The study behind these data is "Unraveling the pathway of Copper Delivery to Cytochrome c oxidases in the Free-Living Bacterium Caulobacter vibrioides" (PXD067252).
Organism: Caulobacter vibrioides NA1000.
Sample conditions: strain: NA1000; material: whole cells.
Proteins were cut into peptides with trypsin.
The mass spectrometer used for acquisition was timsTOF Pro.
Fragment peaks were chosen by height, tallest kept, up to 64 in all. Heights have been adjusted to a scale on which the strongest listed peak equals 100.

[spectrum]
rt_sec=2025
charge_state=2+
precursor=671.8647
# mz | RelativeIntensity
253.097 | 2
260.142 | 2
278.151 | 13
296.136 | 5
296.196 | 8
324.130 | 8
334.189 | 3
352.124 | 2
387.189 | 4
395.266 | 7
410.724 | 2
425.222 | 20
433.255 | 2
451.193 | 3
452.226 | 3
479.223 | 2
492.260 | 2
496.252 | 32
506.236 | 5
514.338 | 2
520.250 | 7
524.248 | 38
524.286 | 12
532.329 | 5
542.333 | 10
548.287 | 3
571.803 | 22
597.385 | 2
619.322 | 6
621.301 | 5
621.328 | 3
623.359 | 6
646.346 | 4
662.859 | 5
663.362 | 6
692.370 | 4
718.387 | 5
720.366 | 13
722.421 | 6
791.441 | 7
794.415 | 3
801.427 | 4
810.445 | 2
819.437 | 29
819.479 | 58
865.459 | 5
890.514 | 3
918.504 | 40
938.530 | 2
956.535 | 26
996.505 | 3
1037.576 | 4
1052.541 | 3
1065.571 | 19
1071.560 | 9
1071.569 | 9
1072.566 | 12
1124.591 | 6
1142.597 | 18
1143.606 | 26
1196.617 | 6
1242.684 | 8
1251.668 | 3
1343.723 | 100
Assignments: 278.151: y2, 425.222: y3, 524.286: y4, 623.359: y5, 722.421: y6, 819.479: y7, 956.535: y8, 1071.569: y9, 1142.597: y10, 571.803: y10++, 621.328: y11++, 387.189: b4, 524.248: b5, 621.301: b6, 720.366: b7, 819.437: b8, 918.504: b9, 1065.571: b10, 1196.617: b11, 260.142: y2-H2O, 1124.591: y10-H2O, 506.236: b5-H2O, 801.427: b8-H2O, 496.252: a5, 692.370: a7, 791.441: a8, 890.514: a9, 1037.576: a10, 662.859: precursor-H2O++, 663.362: precursor-NH3++, 296.196: int(PVV), 324.130: int(ADH), 334.189: int(HPV), 395.266: int(PVVV), 433.255: int(HPVV), 542.333: int(PVVVF), 1072.566: y9 iso1
Best candidate: TVADHPVVVFMK
P(correct): 0.99
Modifications: none
Molecular formula: C62H99N15O16S
Theoretical neutral mass: 1341.7115 Da
Precursor error: +2.5 ppm
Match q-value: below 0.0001
Protein match: Glutaredoxin (CCNA_02591, A0A0H3CA63)
Species: Caulobacter vibrioides
Measured neutral mass: 1341.715 Da